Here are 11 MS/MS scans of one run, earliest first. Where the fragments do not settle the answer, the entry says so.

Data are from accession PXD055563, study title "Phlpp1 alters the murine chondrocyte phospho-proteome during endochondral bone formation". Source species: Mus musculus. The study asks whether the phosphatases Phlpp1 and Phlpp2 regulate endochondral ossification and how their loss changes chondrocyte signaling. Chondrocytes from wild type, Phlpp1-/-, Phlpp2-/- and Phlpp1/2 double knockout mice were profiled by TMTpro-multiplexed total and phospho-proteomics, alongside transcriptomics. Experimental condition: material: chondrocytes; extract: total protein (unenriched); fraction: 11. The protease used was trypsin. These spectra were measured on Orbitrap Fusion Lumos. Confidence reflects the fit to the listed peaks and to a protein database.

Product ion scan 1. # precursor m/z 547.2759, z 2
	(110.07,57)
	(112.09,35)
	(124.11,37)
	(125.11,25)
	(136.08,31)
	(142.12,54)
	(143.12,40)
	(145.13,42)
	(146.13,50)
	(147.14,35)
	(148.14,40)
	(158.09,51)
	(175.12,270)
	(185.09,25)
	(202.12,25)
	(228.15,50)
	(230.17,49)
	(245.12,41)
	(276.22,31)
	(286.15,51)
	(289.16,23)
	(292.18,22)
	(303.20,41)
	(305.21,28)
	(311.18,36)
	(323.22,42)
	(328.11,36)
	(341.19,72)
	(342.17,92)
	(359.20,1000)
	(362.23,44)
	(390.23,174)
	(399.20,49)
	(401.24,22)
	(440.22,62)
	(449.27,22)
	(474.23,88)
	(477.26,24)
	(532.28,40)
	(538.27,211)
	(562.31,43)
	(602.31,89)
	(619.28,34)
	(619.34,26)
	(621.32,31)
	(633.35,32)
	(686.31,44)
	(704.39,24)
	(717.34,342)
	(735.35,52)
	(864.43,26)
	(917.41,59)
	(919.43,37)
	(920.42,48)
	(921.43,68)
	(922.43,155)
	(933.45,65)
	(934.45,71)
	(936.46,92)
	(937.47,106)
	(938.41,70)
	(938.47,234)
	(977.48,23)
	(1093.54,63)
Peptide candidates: no peptide assigned

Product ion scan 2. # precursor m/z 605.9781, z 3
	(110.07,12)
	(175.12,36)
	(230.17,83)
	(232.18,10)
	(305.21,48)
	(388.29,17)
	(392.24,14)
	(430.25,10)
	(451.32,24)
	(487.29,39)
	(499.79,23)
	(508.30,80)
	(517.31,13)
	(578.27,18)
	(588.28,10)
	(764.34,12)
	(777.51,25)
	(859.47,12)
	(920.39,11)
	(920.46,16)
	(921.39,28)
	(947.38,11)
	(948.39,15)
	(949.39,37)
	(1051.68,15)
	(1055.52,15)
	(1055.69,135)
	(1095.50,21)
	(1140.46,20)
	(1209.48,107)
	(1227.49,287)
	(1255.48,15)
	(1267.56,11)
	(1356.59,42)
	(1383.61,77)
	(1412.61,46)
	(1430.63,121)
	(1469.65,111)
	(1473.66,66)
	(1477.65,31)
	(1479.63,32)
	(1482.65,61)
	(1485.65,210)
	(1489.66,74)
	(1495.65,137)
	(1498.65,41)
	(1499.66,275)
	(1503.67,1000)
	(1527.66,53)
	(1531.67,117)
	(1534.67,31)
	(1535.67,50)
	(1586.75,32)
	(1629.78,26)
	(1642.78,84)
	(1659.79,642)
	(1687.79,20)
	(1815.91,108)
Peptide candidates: no peptide assigned

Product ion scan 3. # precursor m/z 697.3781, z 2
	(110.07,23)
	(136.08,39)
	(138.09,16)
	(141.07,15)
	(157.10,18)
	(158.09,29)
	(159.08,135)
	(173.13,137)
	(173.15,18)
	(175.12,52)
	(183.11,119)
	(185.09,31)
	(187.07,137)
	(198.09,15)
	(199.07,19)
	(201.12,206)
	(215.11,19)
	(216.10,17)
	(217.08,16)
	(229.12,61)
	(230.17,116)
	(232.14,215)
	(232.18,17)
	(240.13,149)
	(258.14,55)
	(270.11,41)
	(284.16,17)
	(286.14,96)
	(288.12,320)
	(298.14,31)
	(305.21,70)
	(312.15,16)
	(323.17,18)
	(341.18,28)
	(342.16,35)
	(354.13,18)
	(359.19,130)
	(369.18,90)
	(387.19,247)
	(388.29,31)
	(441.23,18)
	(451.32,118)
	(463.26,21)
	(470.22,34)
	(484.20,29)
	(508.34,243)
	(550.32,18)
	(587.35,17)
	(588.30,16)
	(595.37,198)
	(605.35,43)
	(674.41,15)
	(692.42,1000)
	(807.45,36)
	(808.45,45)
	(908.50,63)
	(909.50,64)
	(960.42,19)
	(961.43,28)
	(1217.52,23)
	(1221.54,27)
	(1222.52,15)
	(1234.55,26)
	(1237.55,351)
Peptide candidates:
1) VTGEVTDPSGK(tmtpro), probability 99%
Theoretical neutral mass: 1392.7421 Da | Share of listed intensity explained: 72% | Protein's organism: Mus musculus
Fragment ions: 692.42 [y4], 288.12 [internal TGE], 387.19 [b4], 508.34 [y2], 201.12 [b2], 595.37 [y3], 240.13 [b3-H2O], 187.07 [internal GE], 173.13 [a2], 159.08 [internal TG], 359.19 [a4], 183.11 [b2-H2O], 451.32 [y1], 286.14 [internal GEV], 369.18 [b4-H2O], 305.21 [intact tag], 909.50 [y6 13C], 908.50 [y6], 229.12 [internal EV], 258.14 [b3], 270.11 [internal TGE-H2O], 807.45 [y5], 185.09 [internal PS], 199.07 [internal TD-H2O], 157.10 [internal PS-CO], 217.08 [internal TD], 141.07 [internal TG-H2O], 674.41 [y4-H2O]

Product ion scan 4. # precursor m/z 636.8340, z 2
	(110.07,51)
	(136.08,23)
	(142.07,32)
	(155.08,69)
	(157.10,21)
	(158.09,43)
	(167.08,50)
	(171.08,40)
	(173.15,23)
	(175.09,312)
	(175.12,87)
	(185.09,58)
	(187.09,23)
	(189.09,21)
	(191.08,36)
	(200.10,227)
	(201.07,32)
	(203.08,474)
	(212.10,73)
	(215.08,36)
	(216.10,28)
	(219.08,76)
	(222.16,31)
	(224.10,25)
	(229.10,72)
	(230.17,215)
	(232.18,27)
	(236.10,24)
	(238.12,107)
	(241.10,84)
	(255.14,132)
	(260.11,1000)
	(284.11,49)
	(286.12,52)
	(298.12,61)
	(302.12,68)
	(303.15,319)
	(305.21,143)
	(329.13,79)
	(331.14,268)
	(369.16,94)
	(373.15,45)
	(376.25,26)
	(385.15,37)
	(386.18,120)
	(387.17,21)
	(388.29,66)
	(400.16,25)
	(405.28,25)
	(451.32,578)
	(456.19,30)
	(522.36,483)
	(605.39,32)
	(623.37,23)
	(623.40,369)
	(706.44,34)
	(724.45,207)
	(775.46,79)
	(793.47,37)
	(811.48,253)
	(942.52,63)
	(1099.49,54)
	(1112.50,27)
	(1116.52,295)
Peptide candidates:
1) MAGAMSTTAK(tmtpro), probability 99%
Theoretical neutral mass: 1271.6538 Da | Share of listed intensity explained: 66% | Protein's organism: Mus musculus
Fragment ions: 260.11 [b3], 451.32 [y1], 522.36 [y2], 203.08 [b2], 623.40 [y3], 303.15 [a4], 175.09 [a2], 331.14 [b4], 811.48 [y5], 200.10 [internal AGA], 724.45 [y4], 305.21 [intact tag], 219.08 [internal MS], 942.52 [y6], 171.08 [internal ST-H2O], 793.47 [y5-H2O], 191.08 [internal MS-CO], 706.44 [y4-H2O], 605.39 [y3-H2O], 201.07 [internal MS-H2O], 189.09 [internal ST]

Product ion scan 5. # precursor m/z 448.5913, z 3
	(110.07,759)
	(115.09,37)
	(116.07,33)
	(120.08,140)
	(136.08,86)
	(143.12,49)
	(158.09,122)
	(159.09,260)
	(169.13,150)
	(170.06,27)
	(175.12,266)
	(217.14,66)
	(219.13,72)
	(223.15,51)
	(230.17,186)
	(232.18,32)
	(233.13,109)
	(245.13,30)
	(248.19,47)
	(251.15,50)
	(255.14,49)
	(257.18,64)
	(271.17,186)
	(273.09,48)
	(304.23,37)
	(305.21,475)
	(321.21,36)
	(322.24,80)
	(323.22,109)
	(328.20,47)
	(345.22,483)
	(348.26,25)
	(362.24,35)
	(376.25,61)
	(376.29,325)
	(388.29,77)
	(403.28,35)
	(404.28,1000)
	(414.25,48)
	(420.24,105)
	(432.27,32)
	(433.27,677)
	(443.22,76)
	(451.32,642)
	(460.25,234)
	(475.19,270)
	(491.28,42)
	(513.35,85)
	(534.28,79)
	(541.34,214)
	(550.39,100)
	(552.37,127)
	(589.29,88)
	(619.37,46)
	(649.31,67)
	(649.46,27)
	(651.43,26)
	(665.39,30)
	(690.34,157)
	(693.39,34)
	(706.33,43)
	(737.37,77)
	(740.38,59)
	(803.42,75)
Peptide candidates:
1) (tmtpro)-VHLTEN(deam)GLR, probability 99%
Theoretical neutral mass: 1342.7530 Da | Share of listed intensity explained: 51% | Protein's organism: Mus musculus
Fragment ions: 404.28 [b1], 110.07 [Imm-H], 345.22 [y3], 305.21 [intact tag], 376.29 [a1], 175.12 [y1], 460.25 [y4], 541.34 [b2], 271.17 [b2^2], 690.34 [y6], 158.09 [y1-NH3], 589.29 [y5], 513.35 [a2], 443.22 [y4-NH3], 803.42 [y7], 223.15 [internal HL-CO], 251.15 [internal HL], 328.20 [y3-NH3]

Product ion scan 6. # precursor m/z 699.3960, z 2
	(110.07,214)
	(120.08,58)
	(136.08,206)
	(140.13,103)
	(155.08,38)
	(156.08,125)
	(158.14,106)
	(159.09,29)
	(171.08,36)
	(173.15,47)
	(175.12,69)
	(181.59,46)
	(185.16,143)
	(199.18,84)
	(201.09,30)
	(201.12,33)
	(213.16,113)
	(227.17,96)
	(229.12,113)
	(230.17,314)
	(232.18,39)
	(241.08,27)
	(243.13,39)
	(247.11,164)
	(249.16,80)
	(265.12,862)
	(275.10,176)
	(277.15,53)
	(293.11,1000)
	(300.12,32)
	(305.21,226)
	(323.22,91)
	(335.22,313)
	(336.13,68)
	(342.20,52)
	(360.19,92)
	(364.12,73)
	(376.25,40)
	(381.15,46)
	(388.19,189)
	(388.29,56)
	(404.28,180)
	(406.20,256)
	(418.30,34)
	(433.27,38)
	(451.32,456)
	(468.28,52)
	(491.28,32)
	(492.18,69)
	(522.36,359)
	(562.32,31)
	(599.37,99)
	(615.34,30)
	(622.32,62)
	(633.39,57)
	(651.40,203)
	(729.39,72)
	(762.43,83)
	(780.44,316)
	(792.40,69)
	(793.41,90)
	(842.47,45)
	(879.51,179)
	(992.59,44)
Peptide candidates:
1) EYILVEEAK(tmtpro), probability 99%
Theoretical neutral mass: 1396.7774 Da | Share of listed intensity explained: 64% | Protein's organism: Mus musculus
Fragment ions: 293.11 [b2], 265.12 [a2], 451.32 [y1], 522.36 [y2], 780.44 [y4], 406.20 [b3], 305.21 [intact tag], 136.08 [Imm-Y], 651.40 [y3], 388.19 [b3-H2O], 879.51 [y5], 275.10 [b2-H2O], 185.16 [internal LV-CO], 229.12 [internal VE], 213.16 [internal LV], 227.17 [internal IL], 199.18 [internal IL-CO], 762.43 [y4-H2O], 249.16 [internal YI-CO], 729.39 [b6-H2O], 633.39 [y3-H2O], 277.15 [internal YI], 342.20 [internal LVE], 992.59 [y6], 201.12 [internal VE-CO], 201.09 [internal EA]

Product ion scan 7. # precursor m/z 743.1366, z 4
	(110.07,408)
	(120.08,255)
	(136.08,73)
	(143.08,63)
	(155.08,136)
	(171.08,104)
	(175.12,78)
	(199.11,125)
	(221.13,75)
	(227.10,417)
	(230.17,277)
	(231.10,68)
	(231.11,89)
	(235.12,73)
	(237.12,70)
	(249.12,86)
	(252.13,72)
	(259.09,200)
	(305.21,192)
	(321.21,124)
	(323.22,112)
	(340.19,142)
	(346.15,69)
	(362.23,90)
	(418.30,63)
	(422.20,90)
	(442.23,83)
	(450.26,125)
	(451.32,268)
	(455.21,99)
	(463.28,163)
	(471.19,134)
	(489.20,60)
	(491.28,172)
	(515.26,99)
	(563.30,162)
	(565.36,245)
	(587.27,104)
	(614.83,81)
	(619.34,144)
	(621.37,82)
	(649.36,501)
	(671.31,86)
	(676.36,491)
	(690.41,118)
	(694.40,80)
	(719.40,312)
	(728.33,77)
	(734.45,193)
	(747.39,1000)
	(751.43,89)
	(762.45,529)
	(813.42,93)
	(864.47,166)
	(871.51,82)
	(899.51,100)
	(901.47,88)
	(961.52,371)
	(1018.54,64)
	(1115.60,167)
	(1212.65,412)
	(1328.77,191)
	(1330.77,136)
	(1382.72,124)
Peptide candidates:
1) (tmtpro)-GEQGAPGPSGFQGLP(ox)GPPGPP(ox)GEGGK(tmtpro), probability 55%
2) (tmtpro)-GEQGAPGPSGFQGLPGP(ox)PGPP(ox)GEGGK(tmtpro), probability 10%
3) (tmtpro)-GEQGAPGPSGFQGLPGPP(ox)GPP(ox)GEGGK(tmtpro), probability 5%
The doubt is over which residue is modified.
Fragment ions for the leading candidate: 747.39 [b5], 676.36 [b4], 1212.65 [y10], 961.52 [y7], 719.40 [a5], 451.32 [y1], 120.08 [Imm-F], 565.36 [y3], 305.21 [intact tag], 491.28 [b2], 1115.60 [y9], 864.47 [y6], 463.28 [a2], 619.34 [b3], 1382.72 [y12], 422.20 [internal P(ox)GPPG], 362.23 [b1], 751.43 [y5], 901.47 [b7], 694.40 [y4], 252.13 [internal PGP], 1018.54 [y8]

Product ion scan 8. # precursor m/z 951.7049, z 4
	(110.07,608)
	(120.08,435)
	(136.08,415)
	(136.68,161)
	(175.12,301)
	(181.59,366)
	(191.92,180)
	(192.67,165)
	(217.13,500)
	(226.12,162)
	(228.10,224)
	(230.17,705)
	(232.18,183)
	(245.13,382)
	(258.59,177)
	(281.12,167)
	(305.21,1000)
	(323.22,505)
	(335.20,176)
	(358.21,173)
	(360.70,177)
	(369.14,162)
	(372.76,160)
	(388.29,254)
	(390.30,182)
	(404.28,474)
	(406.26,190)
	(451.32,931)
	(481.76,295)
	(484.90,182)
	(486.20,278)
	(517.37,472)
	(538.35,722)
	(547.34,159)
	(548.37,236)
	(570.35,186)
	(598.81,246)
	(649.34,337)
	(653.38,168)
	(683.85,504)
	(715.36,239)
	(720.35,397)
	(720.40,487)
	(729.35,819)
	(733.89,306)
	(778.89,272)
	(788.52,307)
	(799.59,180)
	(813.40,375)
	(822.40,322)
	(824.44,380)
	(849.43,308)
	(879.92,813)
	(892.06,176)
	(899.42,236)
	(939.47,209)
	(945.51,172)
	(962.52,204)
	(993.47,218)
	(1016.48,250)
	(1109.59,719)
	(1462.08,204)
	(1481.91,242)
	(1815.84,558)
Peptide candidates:
1) (tmtpro)-RGSDELFSTC(cam)VSN(deam)GPFIMSSSASAANGNDSK(tmtpro) as its M+1 isotope, probability 50%
2) (tmtpro)-RGSDELFSTC(cam)VSNGPFIMSSSASAAN(deam)GNDSK(tmtpro) as its M+1 isotope, probability 35%
Protein's organism: Mus musculus
Fragment ions for the leading candidate: 305.21 [intact tag], 451.32 [y1], 729.35 [b10^2], 879.92 [b13^2], 538.35 [y2], 1109.59 [b7], 1815.84 [b14], 217.13 [internal PF-CO], 720.40 [b4], 120.08 [Imm-F], 720.35 [b10-H2O^2], 245.13 [internal PF], 824.44 [y5], 813.40 [b12-H2O^2], 649.34 [b9^2], 822.40 [b12^2], 849.43 [b5], 481.76 [b6^2], 778.89 [b11^2], 598.81 [b8^2], 899.42 [b14-H2O^2], 962.52 [b6], 360.70 [b4^2], 358.21 [internal PFI], 653.38 [y3]

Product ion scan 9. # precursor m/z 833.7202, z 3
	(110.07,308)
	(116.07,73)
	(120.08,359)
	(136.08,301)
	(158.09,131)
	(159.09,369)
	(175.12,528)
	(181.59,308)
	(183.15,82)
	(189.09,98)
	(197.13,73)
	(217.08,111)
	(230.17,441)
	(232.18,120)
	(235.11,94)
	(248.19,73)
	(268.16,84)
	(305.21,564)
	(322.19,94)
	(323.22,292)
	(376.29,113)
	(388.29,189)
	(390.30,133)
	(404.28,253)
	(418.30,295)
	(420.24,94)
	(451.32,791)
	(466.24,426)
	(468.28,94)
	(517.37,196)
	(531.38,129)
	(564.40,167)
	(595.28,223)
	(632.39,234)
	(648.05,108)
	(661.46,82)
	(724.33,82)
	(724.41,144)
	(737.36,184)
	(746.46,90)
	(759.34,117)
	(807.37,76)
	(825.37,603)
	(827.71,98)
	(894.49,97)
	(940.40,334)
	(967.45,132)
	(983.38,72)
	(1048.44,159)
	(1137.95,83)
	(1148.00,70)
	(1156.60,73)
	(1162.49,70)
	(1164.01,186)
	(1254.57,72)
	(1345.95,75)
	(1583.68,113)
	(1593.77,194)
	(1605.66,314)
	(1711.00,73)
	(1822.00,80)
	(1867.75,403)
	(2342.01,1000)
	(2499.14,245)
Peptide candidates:
1) (tmtpro)-VIDFDENTALDDTEEGSFR, carrying a sodium ion in place of a proton (+21.982 Da) at an undetermined site, probability 90%
Protein's organism: Mus musculus
Fragment ions: 825.37 [y7], 305.21 [intact tag], 175.12 [y1], 466.24 [y4], 1867.75 [y16], 120.08 [Imm-F], 940.40 [y8], 1605.66 [y14], 404.28 [b1], 2499.14 [precursor], 632.39 [b3], 595.28 [y5], 517.37 [b2], 1048.44 [y18^2], 158.09 [y1-NH3], 376.29 [a1], 894.49 [b5], 322.19 [y2], 724.33 [y6], 807.37 [y7-H2O], 983.38 [y17-NH3^2]

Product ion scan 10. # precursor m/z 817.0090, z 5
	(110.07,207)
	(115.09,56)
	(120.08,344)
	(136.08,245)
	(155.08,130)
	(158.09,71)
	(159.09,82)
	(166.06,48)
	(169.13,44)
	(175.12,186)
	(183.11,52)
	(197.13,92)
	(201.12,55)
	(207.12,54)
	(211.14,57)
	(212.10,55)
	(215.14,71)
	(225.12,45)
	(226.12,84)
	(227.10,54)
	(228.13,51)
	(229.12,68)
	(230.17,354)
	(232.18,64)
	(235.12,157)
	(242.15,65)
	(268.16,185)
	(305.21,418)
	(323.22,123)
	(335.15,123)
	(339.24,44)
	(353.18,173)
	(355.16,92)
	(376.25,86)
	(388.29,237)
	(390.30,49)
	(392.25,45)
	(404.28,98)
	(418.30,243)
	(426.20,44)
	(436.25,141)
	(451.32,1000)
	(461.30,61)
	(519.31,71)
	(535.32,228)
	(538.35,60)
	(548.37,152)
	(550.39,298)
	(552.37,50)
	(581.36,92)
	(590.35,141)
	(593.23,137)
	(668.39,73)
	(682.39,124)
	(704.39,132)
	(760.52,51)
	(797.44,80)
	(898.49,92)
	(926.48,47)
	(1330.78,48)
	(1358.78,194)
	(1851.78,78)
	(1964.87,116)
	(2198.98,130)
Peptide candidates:
1) (tmtpro)-LYSEEK(tmtpro)PQEAVPHLEAALQEYFVADEEC(cam)R with a sodium ion in place of a proton (+21.982 Da) (unlocalised), probability 40%
Fragment ions: 305.21 [intact tag], 120.08 [Imm-F], 136.08 [Imm-Y], 418.30 [b1], 110.07 [Imm-H], 1358.78 [b6], 175.12 [y1], 268.16 [internal AVP], 593.23 [y4], 2198.98 [y18], 335.15 [y2], 1964.87 [y16], 581.36 [b2], 355.16 [internal PQE], 797.44 [b4], 1851.78 [y15], 668.39 [b3], 158.09 [y1-NH3], 390.30 [a1], 1330.78 [a6], 926.48 [b5], 426.20 [internal PQEA]

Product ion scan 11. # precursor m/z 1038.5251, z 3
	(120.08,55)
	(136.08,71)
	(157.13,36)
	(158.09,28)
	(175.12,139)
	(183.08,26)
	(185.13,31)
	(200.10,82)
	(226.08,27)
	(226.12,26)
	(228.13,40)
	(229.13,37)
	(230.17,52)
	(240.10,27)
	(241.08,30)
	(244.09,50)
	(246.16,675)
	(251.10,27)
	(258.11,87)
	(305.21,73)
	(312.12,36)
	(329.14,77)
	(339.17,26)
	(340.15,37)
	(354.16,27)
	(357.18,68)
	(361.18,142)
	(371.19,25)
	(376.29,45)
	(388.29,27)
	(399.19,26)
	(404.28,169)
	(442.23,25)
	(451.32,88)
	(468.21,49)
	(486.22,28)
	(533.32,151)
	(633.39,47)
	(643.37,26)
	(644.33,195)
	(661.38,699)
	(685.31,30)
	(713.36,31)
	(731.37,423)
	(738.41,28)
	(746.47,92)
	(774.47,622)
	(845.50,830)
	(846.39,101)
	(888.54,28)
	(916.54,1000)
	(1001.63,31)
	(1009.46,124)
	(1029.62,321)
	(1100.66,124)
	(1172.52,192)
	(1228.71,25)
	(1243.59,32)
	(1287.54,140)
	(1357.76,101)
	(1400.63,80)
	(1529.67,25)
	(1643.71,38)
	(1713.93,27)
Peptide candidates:
1) (tmtpro)-VEQIAAIAQELNELDYYDSPSVN(deam)AR, probability 99%
Theoretical neutral mass: 3112.5525 Da | Share of listed intensity explained: 93% | Protein's organism: Mus musculus
Fragment ions: 916.54 [b6], 845.50 [b5], 661.38 [b3], 246.16 [y2], 774.47 [b4], 731.37 [y7], 1029.62 [b7], 644.33 [y6], 1172.52 [y10], 404.28 [b1], 533.32 [b2], 361.18 [y3], 1287.54 [y11], 175.12 [y1], 1009.46 [y9], 1100.66 [b8], 1357.76 [b10], 846.39 [y8], 746.47 [a4], 258.11 [internal EQ], 200.10 [internal AQ], 1400.63 [y12], 329.14 [internal AQE], 305.21 [intact tag], 136.08 [Imm-Y], 357.18 [internal ELN], 244.09 [internal NE], 633.39 [a3], 376.29 [a1], 228.13 [internal LN], 1643.71 [y14], 229.13 [y2-NH3], 157.13 [internal IA-CO], 185.13 [internal IA], 1001.63 [a7], 713.36 [y7-H2O], 158.09 [y1-NH3], 486.22 [internal ELNE], 888.54 [a6], 1713.93 [b13], 240.10 [internal EQ-H2O], 226.08 [internal NE-H2O], 399.19 [internal PSVN(deam)], 643.37 [b3-H2O], 339.17 [internal ELN-H2O], 1529.67 [y13], 442.23 [internal EQIA], 371.19 [internal EQI], 1228.71 [b9]